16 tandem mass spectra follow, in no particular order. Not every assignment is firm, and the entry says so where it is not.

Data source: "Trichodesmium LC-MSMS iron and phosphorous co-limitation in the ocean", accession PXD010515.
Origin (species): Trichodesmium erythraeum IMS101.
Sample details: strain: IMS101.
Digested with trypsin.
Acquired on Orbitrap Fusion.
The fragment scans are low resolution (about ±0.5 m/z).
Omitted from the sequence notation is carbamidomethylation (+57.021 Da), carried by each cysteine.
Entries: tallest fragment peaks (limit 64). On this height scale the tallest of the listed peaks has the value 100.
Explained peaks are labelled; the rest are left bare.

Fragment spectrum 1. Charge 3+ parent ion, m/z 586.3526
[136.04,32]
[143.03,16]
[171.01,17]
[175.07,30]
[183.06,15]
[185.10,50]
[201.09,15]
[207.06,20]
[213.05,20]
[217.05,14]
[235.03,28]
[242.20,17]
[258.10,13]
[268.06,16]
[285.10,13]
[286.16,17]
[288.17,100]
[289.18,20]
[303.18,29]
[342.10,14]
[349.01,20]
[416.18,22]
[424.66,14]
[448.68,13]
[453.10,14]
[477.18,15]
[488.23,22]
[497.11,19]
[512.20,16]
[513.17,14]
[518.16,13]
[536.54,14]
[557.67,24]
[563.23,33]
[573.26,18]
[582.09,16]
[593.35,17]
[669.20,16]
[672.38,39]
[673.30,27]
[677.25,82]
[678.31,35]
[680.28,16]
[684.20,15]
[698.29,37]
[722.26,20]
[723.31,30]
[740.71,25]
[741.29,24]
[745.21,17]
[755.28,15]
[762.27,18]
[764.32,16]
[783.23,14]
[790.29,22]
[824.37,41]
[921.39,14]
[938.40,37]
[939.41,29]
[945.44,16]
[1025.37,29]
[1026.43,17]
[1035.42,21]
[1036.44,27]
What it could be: unidentified

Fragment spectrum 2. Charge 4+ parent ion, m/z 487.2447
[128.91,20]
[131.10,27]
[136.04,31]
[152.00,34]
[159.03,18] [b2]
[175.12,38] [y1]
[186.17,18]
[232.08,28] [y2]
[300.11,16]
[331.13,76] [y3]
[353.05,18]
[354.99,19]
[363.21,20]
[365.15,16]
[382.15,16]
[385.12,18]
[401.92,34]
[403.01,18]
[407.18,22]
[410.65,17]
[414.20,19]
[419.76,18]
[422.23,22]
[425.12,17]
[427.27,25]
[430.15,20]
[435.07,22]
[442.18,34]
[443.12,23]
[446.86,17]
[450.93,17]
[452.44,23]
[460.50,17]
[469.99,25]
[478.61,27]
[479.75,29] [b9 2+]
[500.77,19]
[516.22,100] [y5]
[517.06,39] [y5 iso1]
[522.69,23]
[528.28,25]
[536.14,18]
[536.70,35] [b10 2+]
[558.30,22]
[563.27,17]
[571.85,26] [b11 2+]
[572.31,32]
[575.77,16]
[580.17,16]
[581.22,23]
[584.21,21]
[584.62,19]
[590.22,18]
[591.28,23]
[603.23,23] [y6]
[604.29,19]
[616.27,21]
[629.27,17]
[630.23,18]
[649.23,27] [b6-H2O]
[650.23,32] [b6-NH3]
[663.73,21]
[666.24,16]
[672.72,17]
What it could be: {"SANEKHPHGLANSSGQVGR": 0.98}
Mods: none
Error: -0.9 ppm
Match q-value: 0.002
Protein's organism: Trichodesmium erythraeum

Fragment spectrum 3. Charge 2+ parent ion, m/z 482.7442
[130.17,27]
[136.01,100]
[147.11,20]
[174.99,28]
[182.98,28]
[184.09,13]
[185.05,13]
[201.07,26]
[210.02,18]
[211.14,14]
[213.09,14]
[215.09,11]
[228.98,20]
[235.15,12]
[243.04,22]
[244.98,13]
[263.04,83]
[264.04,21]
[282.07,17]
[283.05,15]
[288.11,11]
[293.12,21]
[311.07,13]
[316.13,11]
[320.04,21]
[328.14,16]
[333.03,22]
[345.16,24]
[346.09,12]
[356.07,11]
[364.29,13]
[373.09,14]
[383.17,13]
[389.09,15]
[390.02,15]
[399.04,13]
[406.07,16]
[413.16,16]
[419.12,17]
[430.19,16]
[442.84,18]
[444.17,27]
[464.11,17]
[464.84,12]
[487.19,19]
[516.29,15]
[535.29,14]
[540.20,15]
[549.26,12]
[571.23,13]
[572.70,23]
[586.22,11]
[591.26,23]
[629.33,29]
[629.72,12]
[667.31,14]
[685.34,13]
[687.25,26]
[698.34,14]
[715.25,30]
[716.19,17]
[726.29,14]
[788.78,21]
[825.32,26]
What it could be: not identified

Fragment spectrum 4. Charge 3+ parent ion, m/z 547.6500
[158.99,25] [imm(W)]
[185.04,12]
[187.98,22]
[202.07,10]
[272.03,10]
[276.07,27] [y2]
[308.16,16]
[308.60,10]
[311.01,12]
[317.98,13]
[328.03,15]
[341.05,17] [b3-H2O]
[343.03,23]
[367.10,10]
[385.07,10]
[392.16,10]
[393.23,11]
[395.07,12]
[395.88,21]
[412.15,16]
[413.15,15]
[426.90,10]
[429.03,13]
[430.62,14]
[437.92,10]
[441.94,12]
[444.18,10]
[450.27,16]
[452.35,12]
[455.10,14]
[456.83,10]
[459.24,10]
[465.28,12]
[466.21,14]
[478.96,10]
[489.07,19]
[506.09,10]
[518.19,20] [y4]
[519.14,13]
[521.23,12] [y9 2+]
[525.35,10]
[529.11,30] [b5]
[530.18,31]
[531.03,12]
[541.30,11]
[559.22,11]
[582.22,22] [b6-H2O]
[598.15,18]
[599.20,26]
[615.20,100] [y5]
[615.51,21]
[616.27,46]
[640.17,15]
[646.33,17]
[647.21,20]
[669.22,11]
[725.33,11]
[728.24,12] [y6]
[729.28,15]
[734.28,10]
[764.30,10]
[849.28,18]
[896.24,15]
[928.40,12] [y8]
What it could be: {"AWTGLALSILPIETR": 0.85}
Mods: none
Error: -1.0 ppm
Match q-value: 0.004
Protein's organism: Trichodesmium erythraeum

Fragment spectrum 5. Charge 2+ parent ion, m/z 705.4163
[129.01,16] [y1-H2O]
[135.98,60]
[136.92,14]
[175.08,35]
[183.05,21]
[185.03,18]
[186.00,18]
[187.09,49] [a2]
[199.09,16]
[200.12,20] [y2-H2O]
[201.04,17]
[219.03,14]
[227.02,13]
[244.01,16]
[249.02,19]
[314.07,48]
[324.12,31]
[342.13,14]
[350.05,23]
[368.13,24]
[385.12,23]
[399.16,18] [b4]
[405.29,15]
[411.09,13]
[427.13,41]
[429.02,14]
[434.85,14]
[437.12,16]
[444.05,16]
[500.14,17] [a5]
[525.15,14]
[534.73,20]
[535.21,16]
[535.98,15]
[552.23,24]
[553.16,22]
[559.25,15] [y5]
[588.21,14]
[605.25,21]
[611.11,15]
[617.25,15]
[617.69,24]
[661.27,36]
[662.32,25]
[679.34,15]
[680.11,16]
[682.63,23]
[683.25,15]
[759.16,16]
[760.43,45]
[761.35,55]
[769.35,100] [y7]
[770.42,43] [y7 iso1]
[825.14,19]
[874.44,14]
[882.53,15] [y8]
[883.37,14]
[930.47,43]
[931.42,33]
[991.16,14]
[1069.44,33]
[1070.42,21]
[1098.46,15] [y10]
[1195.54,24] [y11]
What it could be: {"TIPSEIPIILDAK": 0.55}

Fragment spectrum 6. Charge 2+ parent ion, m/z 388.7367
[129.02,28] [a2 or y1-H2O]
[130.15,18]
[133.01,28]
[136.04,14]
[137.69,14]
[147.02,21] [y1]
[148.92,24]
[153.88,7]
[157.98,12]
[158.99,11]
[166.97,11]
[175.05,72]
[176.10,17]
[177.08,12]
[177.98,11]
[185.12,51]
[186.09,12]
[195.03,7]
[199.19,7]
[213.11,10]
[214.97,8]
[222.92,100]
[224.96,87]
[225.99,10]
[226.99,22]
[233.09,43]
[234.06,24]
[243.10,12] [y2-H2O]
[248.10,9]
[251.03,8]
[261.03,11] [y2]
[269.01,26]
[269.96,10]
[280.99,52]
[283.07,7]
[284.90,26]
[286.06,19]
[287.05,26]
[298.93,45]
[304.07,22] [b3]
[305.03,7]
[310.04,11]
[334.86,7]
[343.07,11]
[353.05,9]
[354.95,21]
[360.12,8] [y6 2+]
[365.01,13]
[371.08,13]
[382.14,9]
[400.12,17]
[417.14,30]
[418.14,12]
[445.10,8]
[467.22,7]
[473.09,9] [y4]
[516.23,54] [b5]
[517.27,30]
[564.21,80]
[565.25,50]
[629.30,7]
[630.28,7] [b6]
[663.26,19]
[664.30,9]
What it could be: {"GVFVLNK": 0.25}

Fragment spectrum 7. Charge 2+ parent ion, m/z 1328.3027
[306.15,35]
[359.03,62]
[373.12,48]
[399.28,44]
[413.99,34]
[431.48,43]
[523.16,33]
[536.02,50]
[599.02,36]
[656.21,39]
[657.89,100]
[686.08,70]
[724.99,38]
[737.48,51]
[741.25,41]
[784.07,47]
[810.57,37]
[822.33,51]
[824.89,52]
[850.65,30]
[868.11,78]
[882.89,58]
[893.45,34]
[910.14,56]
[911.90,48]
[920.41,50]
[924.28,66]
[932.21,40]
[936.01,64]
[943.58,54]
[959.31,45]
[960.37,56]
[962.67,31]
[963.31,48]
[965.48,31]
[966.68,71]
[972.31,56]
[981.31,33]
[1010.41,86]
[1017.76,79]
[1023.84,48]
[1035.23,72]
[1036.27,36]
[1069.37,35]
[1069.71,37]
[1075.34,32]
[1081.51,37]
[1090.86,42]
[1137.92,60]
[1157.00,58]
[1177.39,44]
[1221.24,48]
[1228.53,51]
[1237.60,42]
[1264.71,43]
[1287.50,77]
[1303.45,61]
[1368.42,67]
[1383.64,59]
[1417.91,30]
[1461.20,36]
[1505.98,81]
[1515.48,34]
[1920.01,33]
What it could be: no confident match

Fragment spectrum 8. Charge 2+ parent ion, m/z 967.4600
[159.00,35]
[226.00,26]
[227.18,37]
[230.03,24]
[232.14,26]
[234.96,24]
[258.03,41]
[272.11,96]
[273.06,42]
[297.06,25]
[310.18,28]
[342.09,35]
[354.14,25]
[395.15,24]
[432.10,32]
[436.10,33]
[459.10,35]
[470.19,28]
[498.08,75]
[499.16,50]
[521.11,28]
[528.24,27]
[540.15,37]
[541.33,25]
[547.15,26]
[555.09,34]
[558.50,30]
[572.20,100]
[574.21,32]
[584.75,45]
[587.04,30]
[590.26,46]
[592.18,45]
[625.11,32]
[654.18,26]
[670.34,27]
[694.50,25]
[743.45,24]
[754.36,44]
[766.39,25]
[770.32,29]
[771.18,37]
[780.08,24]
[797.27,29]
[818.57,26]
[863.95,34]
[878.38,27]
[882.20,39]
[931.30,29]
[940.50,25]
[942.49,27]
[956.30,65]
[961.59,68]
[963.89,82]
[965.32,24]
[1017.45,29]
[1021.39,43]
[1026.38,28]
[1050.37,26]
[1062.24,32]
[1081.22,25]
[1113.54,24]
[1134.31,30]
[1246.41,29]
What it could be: not identified

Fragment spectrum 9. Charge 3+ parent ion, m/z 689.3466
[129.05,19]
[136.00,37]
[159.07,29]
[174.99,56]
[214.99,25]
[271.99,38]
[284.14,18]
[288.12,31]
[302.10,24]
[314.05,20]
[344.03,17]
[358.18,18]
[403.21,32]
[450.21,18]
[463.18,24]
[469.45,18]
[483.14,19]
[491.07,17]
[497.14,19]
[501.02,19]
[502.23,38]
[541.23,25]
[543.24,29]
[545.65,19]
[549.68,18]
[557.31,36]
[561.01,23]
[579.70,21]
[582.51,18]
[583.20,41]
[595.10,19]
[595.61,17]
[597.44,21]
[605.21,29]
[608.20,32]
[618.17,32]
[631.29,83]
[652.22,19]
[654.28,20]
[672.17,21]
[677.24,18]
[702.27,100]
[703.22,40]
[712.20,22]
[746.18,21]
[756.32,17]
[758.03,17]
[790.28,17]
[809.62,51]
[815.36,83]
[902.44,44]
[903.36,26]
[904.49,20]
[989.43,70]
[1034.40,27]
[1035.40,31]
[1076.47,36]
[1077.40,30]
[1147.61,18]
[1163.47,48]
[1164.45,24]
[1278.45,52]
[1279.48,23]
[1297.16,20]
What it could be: none found

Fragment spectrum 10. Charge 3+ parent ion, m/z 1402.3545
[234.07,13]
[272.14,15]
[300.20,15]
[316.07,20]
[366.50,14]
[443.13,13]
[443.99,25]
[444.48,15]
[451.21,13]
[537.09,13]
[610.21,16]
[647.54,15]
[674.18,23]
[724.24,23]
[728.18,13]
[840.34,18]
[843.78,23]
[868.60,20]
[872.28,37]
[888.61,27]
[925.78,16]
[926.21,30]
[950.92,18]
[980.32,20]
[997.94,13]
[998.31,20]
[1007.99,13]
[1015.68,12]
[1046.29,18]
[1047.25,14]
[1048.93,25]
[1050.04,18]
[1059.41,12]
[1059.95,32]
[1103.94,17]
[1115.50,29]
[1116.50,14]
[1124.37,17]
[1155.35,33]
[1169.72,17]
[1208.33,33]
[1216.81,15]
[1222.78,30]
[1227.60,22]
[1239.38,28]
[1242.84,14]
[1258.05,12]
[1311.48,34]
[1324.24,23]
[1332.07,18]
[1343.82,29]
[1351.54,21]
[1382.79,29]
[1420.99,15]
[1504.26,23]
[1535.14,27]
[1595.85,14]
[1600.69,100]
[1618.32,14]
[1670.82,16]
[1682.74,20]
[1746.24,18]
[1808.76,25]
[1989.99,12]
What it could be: not identified

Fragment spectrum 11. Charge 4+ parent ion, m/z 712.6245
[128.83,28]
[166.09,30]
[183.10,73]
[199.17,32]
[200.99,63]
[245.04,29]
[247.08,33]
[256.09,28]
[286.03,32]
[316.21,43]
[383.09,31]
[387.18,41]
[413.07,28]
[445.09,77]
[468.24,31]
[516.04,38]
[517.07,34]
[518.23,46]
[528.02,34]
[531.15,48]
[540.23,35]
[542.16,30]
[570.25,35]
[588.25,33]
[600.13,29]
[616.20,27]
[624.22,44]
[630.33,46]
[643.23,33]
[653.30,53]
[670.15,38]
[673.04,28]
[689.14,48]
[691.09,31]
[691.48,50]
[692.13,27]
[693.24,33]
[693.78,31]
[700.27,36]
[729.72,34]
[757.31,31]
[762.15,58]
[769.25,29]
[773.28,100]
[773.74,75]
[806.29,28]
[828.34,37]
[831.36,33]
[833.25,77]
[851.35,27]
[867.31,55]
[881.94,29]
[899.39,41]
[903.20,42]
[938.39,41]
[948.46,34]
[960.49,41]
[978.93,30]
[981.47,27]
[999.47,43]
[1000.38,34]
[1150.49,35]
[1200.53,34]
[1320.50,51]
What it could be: none found

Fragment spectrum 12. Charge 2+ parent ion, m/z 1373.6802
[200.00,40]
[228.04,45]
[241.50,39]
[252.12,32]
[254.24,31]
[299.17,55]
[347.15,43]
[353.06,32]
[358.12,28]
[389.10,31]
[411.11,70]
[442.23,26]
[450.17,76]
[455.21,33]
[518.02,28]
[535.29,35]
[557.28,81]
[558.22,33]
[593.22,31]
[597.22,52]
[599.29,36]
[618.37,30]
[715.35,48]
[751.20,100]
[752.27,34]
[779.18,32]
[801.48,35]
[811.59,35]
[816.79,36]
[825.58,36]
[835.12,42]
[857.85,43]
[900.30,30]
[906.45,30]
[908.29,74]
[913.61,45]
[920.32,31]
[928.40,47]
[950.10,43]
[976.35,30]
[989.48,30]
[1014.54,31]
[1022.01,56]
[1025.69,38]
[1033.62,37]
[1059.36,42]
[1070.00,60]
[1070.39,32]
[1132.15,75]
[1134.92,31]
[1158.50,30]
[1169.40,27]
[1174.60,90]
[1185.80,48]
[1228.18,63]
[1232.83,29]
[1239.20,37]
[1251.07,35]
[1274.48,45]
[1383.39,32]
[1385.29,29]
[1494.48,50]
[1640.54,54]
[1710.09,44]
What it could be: no peptide assigned

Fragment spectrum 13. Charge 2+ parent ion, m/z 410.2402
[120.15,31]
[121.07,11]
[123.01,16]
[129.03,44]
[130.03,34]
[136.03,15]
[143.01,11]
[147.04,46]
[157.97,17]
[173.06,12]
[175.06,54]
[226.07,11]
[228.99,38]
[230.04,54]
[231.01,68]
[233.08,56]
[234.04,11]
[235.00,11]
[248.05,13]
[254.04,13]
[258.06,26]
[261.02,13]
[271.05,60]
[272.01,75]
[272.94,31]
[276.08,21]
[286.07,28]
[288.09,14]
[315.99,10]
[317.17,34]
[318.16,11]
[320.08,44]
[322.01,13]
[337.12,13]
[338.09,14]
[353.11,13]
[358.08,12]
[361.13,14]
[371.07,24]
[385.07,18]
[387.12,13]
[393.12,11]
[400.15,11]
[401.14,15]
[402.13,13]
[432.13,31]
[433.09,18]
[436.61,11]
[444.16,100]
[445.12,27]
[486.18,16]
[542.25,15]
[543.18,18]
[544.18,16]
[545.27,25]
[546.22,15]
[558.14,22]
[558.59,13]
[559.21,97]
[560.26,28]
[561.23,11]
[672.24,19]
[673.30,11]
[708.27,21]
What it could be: no reliable match

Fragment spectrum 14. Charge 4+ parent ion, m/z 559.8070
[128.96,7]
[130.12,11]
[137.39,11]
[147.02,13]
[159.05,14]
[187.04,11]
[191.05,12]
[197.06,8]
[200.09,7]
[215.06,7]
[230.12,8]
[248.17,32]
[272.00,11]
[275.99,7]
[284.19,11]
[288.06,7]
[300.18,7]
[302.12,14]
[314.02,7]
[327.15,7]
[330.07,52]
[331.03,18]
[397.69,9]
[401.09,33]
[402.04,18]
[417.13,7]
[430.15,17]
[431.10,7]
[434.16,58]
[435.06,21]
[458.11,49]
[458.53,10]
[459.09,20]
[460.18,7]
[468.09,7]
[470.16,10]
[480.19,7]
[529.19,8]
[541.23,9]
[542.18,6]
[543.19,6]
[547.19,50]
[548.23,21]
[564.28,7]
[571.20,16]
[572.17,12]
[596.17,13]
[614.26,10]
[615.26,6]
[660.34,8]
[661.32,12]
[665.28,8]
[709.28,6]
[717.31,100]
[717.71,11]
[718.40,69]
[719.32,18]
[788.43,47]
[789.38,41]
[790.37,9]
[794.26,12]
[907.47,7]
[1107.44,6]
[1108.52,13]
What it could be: unassigned

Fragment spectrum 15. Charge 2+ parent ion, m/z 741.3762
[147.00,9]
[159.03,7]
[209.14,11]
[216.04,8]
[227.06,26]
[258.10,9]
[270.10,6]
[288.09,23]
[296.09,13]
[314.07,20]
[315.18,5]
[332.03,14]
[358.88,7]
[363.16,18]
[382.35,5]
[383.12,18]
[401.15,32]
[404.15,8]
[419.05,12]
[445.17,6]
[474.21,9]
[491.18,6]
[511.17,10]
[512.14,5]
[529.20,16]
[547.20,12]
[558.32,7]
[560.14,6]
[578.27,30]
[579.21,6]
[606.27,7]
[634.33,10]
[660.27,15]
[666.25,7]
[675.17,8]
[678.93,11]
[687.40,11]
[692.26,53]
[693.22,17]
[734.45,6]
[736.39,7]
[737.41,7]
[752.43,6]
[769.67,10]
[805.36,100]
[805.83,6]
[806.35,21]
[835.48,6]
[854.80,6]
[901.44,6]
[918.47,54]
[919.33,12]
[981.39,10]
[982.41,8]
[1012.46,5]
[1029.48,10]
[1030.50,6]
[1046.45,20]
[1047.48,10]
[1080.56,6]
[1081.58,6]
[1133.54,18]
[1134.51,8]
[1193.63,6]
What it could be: not identified

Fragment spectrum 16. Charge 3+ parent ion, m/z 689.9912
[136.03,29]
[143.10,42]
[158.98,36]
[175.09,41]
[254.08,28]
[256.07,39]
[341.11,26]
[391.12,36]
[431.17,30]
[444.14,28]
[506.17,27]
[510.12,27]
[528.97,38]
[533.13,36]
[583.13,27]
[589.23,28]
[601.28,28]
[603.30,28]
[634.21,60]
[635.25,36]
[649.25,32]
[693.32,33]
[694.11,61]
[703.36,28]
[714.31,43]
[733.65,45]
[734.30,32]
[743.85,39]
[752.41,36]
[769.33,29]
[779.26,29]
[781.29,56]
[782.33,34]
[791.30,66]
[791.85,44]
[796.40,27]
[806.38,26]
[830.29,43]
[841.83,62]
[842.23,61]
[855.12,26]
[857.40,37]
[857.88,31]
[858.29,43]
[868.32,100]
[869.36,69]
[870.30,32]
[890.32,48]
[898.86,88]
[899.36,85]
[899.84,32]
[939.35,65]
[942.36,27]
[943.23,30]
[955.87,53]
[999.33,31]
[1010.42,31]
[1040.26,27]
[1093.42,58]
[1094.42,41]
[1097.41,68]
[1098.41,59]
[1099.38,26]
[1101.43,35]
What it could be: no peptide assigned